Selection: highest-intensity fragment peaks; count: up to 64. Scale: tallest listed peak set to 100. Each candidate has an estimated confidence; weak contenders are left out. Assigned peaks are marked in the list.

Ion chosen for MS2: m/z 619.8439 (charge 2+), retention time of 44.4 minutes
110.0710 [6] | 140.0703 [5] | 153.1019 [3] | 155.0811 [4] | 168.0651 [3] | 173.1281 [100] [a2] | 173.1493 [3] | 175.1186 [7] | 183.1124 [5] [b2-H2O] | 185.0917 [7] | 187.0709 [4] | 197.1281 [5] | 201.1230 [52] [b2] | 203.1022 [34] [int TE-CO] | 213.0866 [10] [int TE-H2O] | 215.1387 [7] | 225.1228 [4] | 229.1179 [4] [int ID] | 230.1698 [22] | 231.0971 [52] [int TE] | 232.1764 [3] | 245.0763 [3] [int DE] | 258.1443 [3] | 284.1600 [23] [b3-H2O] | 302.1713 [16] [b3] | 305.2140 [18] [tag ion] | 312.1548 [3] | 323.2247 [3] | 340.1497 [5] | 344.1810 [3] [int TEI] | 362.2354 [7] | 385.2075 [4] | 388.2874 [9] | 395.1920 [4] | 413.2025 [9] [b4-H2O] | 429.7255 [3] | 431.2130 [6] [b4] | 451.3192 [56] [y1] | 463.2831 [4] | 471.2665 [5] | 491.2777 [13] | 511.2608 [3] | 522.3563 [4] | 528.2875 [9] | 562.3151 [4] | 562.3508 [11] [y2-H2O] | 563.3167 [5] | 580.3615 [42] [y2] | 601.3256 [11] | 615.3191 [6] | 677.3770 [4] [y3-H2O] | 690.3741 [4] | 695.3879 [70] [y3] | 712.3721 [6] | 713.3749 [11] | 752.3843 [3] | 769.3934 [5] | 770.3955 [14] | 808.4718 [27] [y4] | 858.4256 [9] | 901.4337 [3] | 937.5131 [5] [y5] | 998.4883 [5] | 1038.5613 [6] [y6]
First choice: TVTEIDEK(+304.21)
Conf.: firm
Competing matches: none found
PTMs: a TMTpro tag on K8 | Molecular formula: C47[13C]7H92N10[15N]2O20 | Precursor mass error: +0.5 ppm | Share of listed intensity explained: 69% | Bonds covered: 6 of 7 | Organism: Mus musculus | Measured neutral mass: 1237.673 Da

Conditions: Sample from Mus musculus. Conditions of this sample: material: chondrocytes; extract: total protein (unenriched); fraction: 05. Enzyme: trypsin. Spectra from Orbitrap Fusion Lumos.